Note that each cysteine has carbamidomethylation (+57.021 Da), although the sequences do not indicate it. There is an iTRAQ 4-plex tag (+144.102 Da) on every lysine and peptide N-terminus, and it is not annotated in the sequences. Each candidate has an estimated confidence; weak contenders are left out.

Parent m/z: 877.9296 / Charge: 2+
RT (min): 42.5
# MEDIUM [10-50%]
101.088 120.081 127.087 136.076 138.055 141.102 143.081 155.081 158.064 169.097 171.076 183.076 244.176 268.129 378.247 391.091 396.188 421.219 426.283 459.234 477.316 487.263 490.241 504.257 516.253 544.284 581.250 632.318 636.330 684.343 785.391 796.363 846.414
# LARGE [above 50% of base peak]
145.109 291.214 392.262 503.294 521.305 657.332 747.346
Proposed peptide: VLCDDVICDETK, probability 0.99
PTMs: only the fixed ones
Monoisotopic mass: 1753.8470 Da
Mass error: -1.3 ppm
Share of listed intensity explained: 48%
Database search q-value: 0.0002
From protein: Collagen alpha-1(I) chain (COL1A1, P02452)
Location: 68-79
Species: Homo sapiens
Stretches of unproven order: L2-D4
Peak identities: 291.214 y1, 392.262 y2, 521.305 y3, 636.330 y4, 796.363 y5, 244.176 b1, 632.318 b4, 747.346 b5, 846.414 b6, 503.294 y3-H2O, 391.091 int(CDD), 145.109 intact tag

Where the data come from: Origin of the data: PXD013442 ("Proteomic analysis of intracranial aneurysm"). Sample origin: Homo sapiens. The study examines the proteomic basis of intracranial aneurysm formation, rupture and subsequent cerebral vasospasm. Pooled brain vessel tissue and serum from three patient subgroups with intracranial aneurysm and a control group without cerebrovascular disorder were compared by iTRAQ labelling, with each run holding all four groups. Sample details: material: brain vessel tissue; groups in itraq mix: control and three intracranial aneurysm subgroups (pooled). The peptides come from proteins digested with trypsin. The instrument was LTQ Orbitrap, and the fragmentation method was HCD.